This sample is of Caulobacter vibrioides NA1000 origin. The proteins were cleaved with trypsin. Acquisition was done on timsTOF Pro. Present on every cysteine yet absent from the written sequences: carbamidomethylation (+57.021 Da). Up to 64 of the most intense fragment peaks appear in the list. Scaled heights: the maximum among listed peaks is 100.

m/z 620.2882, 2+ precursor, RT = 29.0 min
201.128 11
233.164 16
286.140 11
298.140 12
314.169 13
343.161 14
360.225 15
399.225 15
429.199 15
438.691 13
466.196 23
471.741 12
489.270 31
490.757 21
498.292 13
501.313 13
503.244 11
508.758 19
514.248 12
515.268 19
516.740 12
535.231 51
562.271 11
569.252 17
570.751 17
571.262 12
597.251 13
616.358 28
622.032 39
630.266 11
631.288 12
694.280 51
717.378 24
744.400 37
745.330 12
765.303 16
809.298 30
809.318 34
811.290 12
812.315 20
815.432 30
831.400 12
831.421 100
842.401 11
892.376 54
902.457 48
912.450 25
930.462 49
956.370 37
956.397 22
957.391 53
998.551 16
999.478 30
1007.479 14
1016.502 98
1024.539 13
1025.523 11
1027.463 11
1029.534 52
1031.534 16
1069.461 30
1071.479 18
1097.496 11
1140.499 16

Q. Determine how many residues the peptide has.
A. The peptide has 10 residues.

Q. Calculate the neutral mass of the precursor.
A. In daltons, 1238.562, from (m/z − 1.00728) × 2.

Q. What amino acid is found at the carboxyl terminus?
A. R, arginine.

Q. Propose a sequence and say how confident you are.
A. VALFDM[+15.9949]NEER
ID confidence: secure, 99%

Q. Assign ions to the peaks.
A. 892.38: y7-64; 694.28: y5; 535.23: y8^2; 956.37: y7; 809.32: y6; 1069.46: y8; 570.75: y9^2; 1140.50: y9

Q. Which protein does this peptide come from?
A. 3-hydroxyacyl CoA dehydrogenase (CCNA_00123, A0A0H3C4J0), residues 33 to 42.